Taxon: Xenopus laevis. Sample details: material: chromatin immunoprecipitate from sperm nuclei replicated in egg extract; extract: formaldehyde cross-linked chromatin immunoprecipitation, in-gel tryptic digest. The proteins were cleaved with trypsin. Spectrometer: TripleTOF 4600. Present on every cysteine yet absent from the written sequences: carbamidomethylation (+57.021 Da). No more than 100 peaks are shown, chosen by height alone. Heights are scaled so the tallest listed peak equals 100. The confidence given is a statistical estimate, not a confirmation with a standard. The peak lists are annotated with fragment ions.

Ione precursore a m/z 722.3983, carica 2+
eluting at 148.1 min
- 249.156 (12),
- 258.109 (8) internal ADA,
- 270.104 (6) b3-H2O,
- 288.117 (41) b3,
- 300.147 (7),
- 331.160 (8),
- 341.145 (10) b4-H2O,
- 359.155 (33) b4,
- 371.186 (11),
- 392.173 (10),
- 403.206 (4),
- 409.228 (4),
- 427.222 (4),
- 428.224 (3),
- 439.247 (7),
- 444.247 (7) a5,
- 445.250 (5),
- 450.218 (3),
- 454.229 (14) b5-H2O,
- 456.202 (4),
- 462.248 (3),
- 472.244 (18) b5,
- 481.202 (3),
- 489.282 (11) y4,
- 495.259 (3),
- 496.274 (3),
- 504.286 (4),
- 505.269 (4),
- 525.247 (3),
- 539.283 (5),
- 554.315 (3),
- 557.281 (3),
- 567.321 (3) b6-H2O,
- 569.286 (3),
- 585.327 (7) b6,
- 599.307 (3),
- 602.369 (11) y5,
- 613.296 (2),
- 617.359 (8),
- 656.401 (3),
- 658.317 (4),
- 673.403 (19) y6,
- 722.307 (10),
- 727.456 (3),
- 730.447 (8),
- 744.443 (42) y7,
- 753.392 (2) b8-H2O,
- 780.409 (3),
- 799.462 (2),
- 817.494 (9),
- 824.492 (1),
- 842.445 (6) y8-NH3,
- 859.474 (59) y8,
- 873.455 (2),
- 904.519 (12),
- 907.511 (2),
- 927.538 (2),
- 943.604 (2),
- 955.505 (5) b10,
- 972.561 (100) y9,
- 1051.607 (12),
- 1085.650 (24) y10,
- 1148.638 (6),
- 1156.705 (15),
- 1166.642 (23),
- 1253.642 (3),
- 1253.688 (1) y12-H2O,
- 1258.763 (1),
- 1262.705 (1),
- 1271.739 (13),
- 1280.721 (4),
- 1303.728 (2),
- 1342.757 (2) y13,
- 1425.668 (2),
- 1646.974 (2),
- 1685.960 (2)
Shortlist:
1. TADAIIDAALNSLR | 99%
Formula: C61H106N18O22
Precursor error: +6.3 ppm
Bond coverage: 9 of 13
From protein: Protein disulfide-isomerase A6 (pdia6.S, Q7ZWN2)
Species: Xenopus laevis
Observed mass: 1442.782 Da